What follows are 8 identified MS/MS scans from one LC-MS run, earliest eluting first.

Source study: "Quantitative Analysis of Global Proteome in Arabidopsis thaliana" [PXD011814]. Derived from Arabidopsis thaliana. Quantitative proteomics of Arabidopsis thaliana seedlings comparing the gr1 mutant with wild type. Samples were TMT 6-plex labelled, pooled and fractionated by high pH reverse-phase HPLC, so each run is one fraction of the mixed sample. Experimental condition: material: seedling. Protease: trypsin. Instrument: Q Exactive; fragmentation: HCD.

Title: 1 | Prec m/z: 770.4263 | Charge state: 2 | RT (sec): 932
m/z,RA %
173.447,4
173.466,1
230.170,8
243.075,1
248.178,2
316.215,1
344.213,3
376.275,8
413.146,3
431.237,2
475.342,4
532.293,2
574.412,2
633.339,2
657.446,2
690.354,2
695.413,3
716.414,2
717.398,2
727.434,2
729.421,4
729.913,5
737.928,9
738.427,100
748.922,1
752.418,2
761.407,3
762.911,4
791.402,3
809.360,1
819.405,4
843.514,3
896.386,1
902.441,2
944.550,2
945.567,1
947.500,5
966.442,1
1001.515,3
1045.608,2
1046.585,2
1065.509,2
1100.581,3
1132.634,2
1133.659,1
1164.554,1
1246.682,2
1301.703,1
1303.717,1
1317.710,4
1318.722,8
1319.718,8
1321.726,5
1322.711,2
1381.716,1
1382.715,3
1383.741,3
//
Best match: (tmt)-NSTTGEM(ox)VVK(tmt) (0.90)
Formula: C59[13C]8H116N14[15N]2O22S; Neutral mass: 1538.838 Da
Fragment matches: 230.17 = intact tag | 316.22 = a1 | 344.21 = b1 | 376.28 = y1 | 431.24 = b2 | 475.34 = y2 | 532.29 = b3 | 574.41 = y3 | 633.34 = b4 | 657.45 = y4-CH4SO | 690.35 = b5 | 738.43 = precursor-CH4SO²⁺ | 761.41 = precursor-H2O²⁺ | 819.41 = b6 | 843.51 = y6-CH4SO | 902.44 = b7-CH4SO | 966.44 = b7 | 1045.61 = y8-CH4SO | 1065.51 = b8 | 1100.58 = b9-CH4SO | 1132.63 = y9-CH4SO

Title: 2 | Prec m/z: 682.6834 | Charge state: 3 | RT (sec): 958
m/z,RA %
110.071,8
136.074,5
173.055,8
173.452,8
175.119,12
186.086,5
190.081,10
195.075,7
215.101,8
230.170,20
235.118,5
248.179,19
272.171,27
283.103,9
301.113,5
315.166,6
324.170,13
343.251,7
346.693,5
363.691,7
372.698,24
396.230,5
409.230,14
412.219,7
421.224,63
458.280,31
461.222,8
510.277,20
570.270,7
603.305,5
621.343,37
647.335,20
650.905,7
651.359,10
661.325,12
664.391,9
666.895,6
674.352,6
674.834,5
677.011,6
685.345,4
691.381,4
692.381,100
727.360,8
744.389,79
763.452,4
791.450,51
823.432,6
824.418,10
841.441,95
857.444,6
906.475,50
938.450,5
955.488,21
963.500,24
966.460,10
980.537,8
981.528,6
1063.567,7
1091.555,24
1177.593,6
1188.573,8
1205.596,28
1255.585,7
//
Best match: (tmt)-IDYAVDGQNPPHTHPR (0.99)
Formula: C87[13C]4H137N26[15N]O27; Neutral mass: 2045.028 Da
Fragment matches: 110.07 = immonium H | 136.07 = immonium Y | 173.06 = internal DG | 175.12 = y1 | 186.09 = internal GQ | 215.10 = internal VD | 230.17 = intact tag | 235.12 = internal PH | 272.17 = y2 | 301.11 = internal DGQ | 315.17 = y5-H2O²⁺ | 324.17 = y5²⁺ | 343.25 = b1 | 363.69 = y6-H2O²⁺ | 372.70 = y6²⁺ | 409.23 = y3 | 412.22 = y7-H2O²⁺ | 421.22 = y7²⁺ | 458.28 = b2 | 510.28 = y4 | 621.34 = b3 | 647.34 = y5 | 677.01 = precursor-NH3³⁺ | 692.38 = b4 | 727.36 = y6-NH3 | 744.39 = y6 | 763.45 = a5 | 791.45 = b5 | 823.43 = y7-H2O | 824.42 = y7-NH3 | 841.44 = y7 | 906.48 = b6 | 938.45 = y8-NH3 | 955.49 = y8 | 963.50 = b7 | 1063.57 = a8 | 1091.56 = b8 | 1188.57 = b9-NH3 | 1205.60 = b9 | 1255.59 = y11

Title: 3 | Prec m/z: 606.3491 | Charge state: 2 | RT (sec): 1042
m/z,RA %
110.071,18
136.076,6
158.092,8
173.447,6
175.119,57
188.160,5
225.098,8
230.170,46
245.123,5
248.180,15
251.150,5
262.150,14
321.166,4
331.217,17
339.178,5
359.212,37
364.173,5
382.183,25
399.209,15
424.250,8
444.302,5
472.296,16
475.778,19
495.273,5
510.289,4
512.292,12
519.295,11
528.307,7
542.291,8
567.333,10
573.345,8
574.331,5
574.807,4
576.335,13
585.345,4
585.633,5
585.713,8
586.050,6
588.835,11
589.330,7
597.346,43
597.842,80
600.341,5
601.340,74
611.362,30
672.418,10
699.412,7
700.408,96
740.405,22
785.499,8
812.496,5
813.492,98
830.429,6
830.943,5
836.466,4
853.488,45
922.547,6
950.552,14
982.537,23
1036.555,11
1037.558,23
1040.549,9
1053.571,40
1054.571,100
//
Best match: (tmt)-ELEVIHSR (0.99)
Formula: C50[13C]4H91N14[15N]O16; Neutral mass: 1210.684 Da
Fragment matches: 110.07 = immonium H | 158.09 = y1-NH3 | 175.12 = y1 | 225.10 = internal HS | 230.17 = intact tag | 245.12 = y2-NH3 | 251.15 = internal IH | 262.15 = y2 | 331.22 = a1 | 359.21 = b1 | 382.18 = y3-NH3 | 399.21 = y3 | 444.30 = a2 | 472.30 = b2 | 475.78 = b6²⁺ | 510.29 = b7-H2O²⁺ | 512.29 = y4 | 519.30 = b7²⁺ | 573.35 = a3 | 597.35 = precursor-H2O²⁺ | 597.84 = precursor-NH3²⁺ | 601.34 = b3 | 611.36 = y5 | 700.41 = b4 | 740.41 = y6 | 785.50 = a5 | 813.49 = b5 | 836.47 = y7-NH3 | 853.49 = y7 | 950.55 = b6

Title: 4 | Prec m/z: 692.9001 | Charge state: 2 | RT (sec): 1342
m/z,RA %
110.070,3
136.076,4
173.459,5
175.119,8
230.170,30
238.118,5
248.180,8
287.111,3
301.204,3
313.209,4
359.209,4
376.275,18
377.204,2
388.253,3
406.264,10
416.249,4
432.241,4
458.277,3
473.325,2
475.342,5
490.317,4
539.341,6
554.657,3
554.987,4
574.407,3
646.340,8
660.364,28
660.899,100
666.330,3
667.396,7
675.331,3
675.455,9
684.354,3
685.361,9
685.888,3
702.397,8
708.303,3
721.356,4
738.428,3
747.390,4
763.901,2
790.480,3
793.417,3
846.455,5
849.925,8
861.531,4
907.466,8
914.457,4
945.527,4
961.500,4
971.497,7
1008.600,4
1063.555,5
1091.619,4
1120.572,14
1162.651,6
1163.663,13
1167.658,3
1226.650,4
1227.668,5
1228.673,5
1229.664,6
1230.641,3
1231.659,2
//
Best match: (tmt)-M(ox)FADTVVK(tmt) (0.90)
Formula: C57[13C]8H107N11[15N]2O17S; Neutral mass: 1383.786 Da
Fragment matches: 230.17 = intact tag | 376.28 = y1 | 377.20 = b1 | 475.34 = y2 | 574.41 = y3 | 646.34 = b4-CH4SO | 660.90 = precursor-CH4SO²⁺ | 675.46 = y4 | 747.39 = b5-CH4SO | 790.48 = y5 | 846.46 = b6-CH4SO | 861.53 = y6 | 945.53 = b7-CH4SO | 1008.60 = y7

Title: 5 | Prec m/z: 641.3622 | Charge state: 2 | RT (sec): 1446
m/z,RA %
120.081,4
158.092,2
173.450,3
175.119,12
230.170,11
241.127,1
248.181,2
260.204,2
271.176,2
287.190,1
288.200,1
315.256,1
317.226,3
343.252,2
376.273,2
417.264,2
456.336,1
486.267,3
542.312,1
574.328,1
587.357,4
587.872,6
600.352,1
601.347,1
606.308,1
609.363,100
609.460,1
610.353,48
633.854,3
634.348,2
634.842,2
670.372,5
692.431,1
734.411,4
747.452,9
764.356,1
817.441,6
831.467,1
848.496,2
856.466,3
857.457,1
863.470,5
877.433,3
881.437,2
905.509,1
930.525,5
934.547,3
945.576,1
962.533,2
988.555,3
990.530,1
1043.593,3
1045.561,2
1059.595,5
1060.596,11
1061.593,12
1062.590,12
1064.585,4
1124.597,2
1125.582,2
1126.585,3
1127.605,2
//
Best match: (tmt)-GM(ox)TAQFLLR (0.90)
Formula: C54[13C]4H97N14[15N]O15S; Neutral mass: 1280.710 Da
Fragment matches: 120.08 = immonium F | 158.09 = y1-NH3 | 175.12 = y1 | 230.17 = intact tag | 271.18 = y2-NH3 | 287.19 = b1 | 288.20 = y2 | 542.31 = b4-CH4SO | 606.31 = b4 | 609.36 = precursor-CH4SO²⁺ | 670.37 = b5-CH4SO | 747.45 = y6 | 817.44 = b6-CH4SO | 831.47 = y7-NH3 | 848.50 = y7 | 881.44 = b6 | 930.53 = b7-CH4SO

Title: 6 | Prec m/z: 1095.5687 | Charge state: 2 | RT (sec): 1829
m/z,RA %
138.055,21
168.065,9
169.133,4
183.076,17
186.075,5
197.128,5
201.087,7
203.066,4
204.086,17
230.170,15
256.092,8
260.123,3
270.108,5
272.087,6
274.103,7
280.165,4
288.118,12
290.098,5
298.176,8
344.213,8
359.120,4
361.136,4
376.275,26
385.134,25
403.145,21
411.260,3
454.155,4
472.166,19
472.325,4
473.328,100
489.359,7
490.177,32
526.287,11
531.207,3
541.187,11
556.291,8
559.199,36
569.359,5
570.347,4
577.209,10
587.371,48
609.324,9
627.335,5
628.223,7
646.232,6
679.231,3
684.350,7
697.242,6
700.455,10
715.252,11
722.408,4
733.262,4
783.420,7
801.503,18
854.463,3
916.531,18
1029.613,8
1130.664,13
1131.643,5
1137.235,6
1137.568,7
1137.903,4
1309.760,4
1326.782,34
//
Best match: (ac)-SASDSTSSLPVTLDSINPK(tmt) (0.90)
Formula: C90[13C]4H157N22[15N]O36; Neutral mass: 2189.123 Da
Fragment matches: 169.13 = internal PV-CO | 183.08 = b2-H2O | 197.13 = internal PV | 201.09 = b2 | 203.07 = internal SD | 230.17 = intact tag | 256.09 = internal ASD-H2O | 260.12 = a3 | 270.11 = b3-H2O | 272.09 = internal SDS-H2O | 274.10 = internal ASD | 280.17 = internal SLP-H2O | 288.12 = b3 | 290.10 = internal SDS | 298.18 = internal SLP | 361.14 = internal ASDS | 376.28 = y1 | 385.13 = b4-H2O | 403.15 = b4 | 411.26 = internal LPVT | 472.17 = b5-H2O | 473.33 = y2 | 490.18 = b5 | 526.29 = internal PVTLD | 569.36 = y3-H2O | 570.35 = y3-NH3 | 587.37 = y3 | 700.46 = y4

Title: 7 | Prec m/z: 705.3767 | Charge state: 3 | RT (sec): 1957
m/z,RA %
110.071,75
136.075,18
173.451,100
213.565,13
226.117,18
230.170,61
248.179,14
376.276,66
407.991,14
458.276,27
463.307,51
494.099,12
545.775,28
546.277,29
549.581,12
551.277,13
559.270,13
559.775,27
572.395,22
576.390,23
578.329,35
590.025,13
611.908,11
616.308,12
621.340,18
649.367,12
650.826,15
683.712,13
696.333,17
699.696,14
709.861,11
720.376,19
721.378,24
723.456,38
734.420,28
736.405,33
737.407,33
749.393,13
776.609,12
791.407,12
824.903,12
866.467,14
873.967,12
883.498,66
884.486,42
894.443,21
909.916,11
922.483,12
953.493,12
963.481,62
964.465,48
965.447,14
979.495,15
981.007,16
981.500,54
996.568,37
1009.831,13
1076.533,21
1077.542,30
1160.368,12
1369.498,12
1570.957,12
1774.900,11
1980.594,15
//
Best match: (tmt)-IDYLC(cam)SHLC(cam)FLSK(tmt) (0.99)
Formula: C90[13C]8H154N20[15N]2O25S2; Neutral mass: 2113.108 Da
Fragment matches: 110.07 = immonium H | 136.08 = immonium Y | 230.17 = intact tag | 376.28 = y1 | 458.28 = b2 | 463.31 = y2 | 559.78 = b7²⁺ | 576.39 = y3 | 616.31 = b8²⁺ | 621.34 = b3 | 696.33 = b9²⁺ | 699.70 = precursor-NH3³⁺ | 723.46 = y4 | 734.42 = b4 | 866.47 = y5-NH3 | 883.50 = y5 | 894.44 = b5 | 953.49 = a6 | 963.48 = b6-H2O | 981.50 = b6 | 996.57 = y6

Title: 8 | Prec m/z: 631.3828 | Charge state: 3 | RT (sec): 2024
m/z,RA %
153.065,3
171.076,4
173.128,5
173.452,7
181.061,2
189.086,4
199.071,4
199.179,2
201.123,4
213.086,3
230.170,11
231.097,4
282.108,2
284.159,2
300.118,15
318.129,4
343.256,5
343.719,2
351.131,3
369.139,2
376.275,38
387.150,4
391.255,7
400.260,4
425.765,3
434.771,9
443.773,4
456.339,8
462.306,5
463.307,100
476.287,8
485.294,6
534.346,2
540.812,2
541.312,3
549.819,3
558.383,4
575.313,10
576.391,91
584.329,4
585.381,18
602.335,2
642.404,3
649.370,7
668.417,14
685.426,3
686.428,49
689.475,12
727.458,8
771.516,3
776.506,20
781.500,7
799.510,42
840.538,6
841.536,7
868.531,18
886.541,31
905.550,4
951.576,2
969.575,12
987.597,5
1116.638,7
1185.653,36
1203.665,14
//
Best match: (tmt)-LIETLSTESILSK(tmt) (0.99)
Formula: C79[13C]8H152N16[15N]2O27; Neutral mass: 1891.127 Da
Fragment matches: 171.08 = internal ST-H2O | 173.13 = internal LS-CO | 189.09 = internal ST | 201.12 = internal LS | 213.09 = internal ET-H2O | 230.17 = intact tag | 231.10 = internal ET | 300.12 = internal STE-H2O | 318.13 = internal STE | 343.26 = b1 | 376.28 = y1 | 456.34 = b2 | 463.31 = y2 | 558.38 = y3-H2O | 576.39 = y3 | 585.38 = b3 | 668.42 = b4-H2O | 686.43 = b4 | 689.48 = y4 | 771.52 = a5 | 776.51 = y5 | 781.50 = b5-H2O | 799.51 = b5 | 868.53 = b6-H2O | 886.54 = b6 | 905.55 = y6 | 969.58 = b7-H2O | 987.60 = b7 | 1116.64 = b8 | 1185.65 = b9-H2O | 1203.67 = b9